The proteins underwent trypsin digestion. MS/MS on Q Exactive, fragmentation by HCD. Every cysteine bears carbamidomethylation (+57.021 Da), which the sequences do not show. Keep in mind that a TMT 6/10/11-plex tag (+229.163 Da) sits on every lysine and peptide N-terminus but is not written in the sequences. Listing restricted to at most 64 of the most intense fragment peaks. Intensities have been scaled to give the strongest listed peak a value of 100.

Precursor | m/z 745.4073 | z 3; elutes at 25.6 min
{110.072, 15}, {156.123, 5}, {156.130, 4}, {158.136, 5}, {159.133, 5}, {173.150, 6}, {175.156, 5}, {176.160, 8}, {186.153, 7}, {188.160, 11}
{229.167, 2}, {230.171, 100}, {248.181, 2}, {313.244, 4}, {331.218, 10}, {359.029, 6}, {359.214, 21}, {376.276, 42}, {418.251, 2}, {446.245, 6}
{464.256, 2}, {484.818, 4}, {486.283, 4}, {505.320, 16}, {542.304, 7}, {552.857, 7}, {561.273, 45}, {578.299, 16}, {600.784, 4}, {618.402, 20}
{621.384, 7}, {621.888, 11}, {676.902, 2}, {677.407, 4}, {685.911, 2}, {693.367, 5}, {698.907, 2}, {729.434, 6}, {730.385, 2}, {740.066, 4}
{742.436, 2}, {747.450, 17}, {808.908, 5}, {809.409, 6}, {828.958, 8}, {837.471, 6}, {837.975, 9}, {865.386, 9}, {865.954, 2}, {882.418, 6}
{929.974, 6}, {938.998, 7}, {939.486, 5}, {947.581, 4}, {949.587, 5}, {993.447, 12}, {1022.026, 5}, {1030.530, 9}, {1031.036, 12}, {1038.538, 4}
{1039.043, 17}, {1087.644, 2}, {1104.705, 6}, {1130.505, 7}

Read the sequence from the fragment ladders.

Neutral precursor mass: 2233.200 Da, from m/z 745.4073 at charge 3+.

y ladder as read from the C-terminus, with water plus a proton (19.018) as the base:
y1 376.276: +357.258 = K(+229.16)
y2 505.320: +129.044 = E
y3 618.402: +113.082 = L/I
y4 747.450: +129.048 = E
y5 1104.705: +357.255 = K(+229.16)
Step from the final y ion to the whole peptide (MH+): 1129.50 = a gap that this step does not resolve

In the b series, reading runs from the N-terminus and begins at a proton (1.007):
b1 359.214: +358.207 = E with the terminal +229.16
b2 446.245: +87.031 = S
b3 561.273: +115.028 = D
b? 865.386: +304.113 = a gap that this step does not resolve
b? 993.447: +128.061 = Q
b? 1130.505: +137.058 = H

Together the steps give ESD(304.113 Da)QHKELEK, with each open stretch written as its mass. I and L are not distinguished.

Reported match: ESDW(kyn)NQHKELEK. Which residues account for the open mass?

W(kyn)N accounts for the 304.113 gap (calc. 304.117).
Whole peptide: calculated 2233.195 Da, measured 2233.200.

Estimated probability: 0.90
Peak identities: immonium H (110.072), cleaved tag (230.171), a1 (331.218), b1 (359.214), y1 (376.276), a2 (418.251), b2 (446.245), y2 (505.320), y5++ (552.857), b3 (561.273), y3 (618.402), y6++ (621.384), y7-NH3++ (676.902), y4-H2O (729.434), y8++ (742.436), y4 (747.450), b9++ (808.908), b9++ isotope (809.409), y9-NH3++ (828.958), y9++ (837.471), y9++ isotope (837.975), b5 (865.386), b11++ (929.974), b6 (993.447), y5 (1104.705), b7 (1130.505)